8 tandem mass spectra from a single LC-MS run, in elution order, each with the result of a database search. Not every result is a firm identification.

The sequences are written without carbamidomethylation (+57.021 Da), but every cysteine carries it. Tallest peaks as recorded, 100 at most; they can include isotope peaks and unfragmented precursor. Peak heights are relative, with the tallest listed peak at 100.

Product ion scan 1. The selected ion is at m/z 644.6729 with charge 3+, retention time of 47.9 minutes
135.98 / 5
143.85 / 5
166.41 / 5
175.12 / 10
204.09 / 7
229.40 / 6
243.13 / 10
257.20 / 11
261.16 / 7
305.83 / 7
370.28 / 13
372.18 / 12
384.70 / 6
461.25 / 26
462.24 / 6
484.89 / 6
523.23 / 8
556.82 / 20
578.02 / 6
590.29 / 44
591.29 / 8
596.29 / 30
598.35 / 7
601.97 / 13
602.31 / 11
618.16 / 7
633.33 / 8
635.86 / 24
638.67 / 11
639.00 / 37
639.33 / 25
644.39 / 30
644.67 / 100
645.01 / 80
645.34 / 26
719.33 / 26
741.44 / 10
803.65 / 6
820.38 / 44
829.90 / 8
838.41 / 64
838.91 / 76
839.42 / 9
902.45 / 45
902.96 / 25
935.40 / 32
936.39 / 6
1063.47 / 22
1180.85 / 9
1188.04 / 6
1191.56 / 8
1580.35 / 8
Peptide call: no reliable match

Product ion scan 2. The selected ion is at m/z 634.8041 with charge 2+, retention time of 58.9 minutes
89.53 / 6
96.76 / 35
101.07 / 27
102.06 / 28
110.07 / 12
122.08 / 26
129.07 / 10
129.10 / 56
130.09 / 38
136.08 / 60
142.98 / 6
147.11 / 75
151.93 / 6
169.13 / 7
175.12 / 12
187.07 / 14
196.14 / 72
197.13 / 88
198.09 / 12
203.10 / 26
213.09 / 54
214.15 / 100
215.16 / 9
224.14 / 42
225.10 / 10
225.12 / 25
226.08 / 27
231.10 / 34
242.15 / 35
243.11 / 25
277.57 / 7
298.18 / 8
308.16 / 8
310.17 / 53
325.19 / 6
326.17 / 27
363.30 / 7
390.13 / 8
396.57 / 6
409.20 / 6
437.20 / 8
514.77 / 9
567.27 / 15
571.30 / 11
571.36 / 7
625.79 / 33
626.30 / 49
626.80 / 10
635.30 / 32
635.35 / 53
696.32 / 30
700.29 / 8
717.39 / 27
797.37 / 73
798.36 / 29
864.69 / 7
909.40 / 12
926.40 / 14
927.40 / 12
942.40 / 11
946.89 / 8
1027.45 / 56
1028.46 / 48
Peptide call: unassigned

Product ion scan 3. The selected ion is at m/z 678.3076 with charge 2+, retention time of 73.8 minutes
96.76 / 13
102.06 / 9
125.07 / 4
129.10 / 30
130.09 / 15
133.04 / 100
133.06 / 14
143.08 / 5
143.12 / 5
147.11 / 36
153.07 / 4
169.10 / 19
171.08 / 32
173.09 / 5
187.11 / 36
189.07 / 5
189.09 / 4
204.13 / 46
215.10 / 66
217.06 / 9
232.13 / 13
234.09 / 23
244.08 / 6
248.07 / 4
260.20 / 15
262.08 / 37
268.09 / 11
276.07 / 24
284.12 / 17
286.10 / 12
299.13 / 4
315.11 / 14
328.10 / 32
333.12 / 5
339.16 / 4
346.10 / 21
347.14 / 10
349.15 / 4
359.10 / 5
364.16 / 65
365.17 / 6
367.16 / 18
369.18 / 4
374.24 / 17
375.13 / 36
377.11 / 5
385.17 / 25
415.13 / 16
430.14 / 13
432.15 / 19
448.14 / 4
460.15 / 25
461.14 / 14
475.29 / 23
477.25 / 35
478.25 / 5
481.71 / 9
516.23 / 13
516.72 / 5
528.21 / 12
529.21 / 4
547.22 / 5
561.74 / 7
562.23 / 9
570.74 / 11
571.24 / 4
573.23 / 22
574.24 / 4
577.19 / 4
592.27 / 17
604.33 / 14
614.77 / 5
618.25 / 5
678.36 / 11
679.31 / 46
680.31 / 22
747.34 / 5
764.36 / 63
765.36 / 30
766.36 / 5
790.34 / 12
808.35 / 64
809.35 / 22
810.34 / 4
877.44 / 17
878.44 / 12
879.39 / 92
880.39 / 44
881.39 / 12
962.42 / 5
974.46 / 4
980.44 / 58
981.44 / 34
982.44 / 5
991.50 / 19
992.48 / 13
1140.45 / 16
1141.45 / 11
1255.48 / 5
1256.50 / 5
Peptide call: ESM[Oxidation]NICETNLK via the M+1 peak [0.90]
Molecular formula: C53H91N15O22S2
Residues the ladder does not order: E1-M3
What each peak is:
- y1, 147.11
- y2, 260.20
- y3, 374.24
- y4, 475.29
- y5, 604.33
- y6, 764.36
- y7, 877.44
- y8, 991.50
- y1-H2O, 129.10
- y1-NH3, 130.09
- y8-NH3, 974.46
- b3-H2O, 346.10
- b4-H2O, 460.15
- b5-H2O, 573.23
- a1, 102.06
- a2, 189.09
- imm(C(cam)), 133.04
- b5-H2O M+1, 574.24
- y6 M+1, 765.36
- y7 M+1, 878.44
Apparently also in the isolation window: VDCTAESDLCGK/2 at m/z 677.78, with y2 204.13, b2 215.10, y3 364.16, b3 375.13, y4 477.25, b5 547.22, y5 592.27, y6 679.31, y7 808.35, y8 879.39, y9 980.44

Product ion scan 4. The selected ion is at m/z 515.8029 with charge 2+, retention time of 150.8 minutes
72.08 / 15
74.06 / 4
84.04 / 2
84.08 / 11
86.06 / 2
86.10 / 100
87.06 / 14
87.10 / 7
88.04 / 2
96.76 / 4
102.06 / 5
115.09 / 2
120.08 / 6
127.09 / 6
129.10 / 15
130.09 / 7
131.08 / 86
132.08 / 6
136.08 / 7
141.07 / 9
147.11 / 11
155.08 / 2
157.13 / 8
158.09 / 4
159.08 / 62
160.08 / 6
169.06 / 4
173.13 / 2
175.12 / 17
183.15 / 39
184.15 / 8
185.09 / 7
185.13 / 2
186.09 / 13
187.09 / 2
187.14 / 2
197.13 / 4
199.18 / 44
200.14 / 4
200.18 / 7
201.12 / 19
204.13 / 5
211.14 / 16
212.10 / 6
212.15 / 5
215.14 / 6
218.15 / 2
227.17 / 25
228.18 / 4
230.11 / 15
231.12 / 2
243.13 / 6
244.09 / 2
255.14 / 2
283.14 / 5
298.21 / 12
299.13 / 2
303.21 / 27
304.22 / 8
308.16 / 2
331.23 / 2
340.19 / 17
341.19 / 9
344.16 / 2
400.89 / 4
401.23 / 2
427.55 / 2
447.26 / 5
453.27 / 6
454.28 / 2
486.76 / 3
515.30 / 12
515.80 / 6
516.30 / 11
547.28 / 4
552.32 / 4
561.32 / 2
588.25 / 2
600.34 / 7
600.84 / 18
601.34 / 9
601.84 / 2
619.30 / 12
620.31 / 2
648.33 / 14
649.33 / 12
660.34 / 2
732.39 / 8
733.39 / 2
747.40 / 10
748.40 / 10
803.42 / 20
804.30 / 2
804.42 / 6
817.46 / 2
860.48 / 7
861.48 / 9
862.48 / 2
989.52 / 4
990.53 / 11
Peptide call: LLALGDSGVGK via the M+1 peak [0.90]
Molecular formula: C45H80N12O15
Residues the ladder does not order: G5-D6, S7-V9
What each peak is:
- y1, 147.11
- y2, 204.13
- y5, 447.26
- y7, 619.30
- y8, 732.39
- y9, 803.42
- b2, 227.17
- b3, 298.21
- y1-H2O, 129.10
- y1-NH3, 130.09
- a2, 199.18
- p++, 515.30
- imm(V), 72.08
- imm(K-NH3), 84.08
- imm(L/I), 86.10
- imm(D), 88.04
- imm(L/I) M+1, 87.10
- a2 M+1, 200.18
- b2 M+1, 228.18
- p++ M+1, 515.80
- y7 M+1, 620.31
- y8 M+1, 733.39
- y9 M+1, 804.42
Apparently also in the isolation window: SAANPIEIVTEDKR/3 at m/z 514.94, with b2 159.08, y1 175.12, b3 230.11, y2 303.21, b4 344.16, y4 547.28, y5 648.33, y6 747.40, y7 860.48

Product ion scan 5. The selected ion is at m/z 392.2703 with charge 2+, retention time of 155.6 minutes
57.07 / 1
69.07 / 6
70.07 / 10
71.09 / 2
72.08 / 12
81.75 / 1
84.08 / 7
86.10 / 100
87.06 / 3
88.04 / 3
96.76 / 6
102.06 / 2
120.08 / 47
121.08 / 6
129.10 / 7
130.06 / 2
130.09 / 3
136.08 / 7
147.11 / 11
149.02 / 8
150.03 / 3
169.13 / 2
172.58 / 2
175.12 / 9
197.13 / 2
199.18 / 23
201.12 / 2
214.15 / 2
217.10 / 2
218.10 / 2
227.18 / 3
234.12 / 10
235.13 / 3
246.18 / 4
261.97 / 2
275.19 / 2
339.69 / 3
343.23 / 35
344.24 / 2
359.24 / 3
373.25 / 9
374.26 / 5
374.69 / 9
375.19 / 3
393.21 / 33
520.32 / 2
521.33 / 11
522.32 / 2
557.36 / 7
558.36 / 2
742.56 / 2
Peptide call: ILTIPVK [0.35]
What each peak is:
- y1, 147.11
- y2, 246.18
- y3, 343.23
- y5, 557.36
- b2, 227.18
- y1-H2O, 129.10
- y1-NH3, 130.09
- a2, 199.18
- internal-PV-CO, 169.13
- internal-PV, 197.13
- imm(P), 70.07
- imm(V), 72.08
- imm(K-NH3), 84.08
- imm(L/I), 86.10
- y3 M+1, 344.24

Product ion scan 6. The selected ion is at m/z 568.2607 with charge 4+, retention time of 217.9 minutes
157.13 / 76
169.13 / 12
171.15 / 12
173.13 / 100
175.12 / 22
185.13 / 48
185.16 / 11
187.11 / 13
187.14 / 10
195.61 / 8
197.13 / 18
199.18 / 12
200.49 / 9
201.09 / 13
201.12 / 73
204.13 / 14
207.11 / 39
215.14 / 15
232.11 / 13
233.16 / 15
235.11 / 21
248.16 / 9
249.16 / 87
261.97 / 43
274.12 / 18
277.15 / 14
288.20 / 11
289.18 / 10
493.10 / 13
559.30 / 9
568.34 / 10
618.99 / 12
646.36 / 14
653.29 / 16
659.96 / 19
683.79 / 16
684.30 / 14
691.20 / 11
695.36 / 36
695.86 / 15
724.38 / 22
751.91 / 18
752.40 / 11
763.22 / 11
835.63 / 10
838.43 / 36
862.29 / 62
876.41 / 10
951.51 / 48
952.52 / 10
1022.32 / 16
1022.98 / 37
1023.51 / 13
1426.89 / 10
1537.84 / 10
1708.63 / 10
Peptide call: none found

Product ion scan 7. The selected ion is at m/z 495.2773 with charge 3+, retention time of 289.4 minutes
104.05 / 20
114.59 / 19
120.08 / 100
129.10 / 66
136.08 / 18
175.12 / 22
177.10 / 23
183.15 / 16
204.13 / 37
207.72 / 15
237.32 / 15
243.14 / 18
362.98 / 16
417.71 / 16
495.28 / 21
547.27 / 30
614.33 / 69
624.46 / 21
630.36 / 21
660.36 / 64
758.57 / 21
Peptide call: unidentified

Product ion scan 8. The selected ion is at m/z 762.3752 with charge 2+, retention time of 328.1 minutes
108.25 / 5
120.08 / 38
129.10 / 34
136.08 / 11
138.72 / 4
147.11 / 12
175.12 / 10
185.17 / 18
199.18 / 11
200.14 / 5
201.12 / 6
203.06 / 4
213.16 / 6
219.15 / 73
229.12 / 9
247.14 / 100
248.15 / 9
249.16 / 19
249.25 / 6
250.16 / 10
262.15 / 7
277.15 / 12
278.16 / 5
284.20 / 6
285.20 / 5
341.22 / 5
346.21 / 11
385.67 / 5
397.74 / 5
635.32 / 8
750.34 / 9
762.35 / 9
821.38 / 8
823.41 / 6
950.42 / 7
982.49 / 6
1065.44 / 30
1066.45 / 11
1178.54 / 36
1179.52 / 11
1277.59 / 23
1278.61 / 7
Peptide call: not identified

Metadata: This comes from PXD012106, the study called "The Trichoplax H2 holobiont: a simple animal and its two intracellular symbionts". Species: Trichoplax sp. H2. Sample conditions: material: whole animals. Proteolysis: trypsin. The fragmentation method was HCD, and the measurements were made on Q Exactive.